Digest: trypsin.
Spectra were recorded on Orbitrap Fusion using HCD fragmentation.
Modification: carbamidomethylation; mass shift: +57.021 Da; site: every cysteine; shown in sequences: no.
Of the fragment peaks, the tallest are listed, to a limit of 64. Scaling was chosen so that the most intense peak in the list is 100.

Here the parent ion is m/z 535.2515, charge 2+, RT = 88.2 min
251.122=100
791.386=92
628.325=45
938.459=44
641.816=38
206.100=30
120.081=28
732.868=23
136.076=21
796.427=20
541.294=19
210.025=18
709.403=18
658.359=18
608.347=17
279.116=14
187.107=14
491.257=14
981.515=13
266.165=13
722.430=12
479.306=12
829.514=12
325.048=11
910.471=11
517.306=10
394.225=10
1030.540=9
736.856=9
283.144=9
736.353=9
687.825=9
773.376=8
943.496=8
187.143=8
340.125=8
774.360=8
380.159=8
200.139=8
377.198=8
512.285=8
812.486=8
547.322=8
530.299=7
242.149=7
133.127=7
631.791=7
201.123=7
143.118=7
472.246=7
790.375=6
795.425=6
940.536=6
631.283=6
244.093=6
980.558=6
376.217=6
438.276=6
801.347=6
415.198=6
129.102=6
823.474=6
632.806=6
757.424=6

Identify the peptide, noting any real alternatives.
MFYSFQDK(+4) [0.99]

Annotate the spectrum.
120.081 imm(F); 133.127 y1-H2O; 136.076 imm(Y); 244.093 int. QD; 251.122 a2; 266.165 y2; 279.116 b2; 376.217 y3-H2O; 377.198 y3-NH3; 394.225 y3; 541.294 y4; 628.325 y5; 773.376 y6-H2O; 774.360 y6-NH3; 791.386 y6; 938.459 y7

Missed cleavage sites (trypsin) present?
Missed cleavages: none.

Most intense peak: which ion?
The signal at m/z 251.122 corresponds to a2, namely the first 2 residues (MF), charge 1+, minus CO.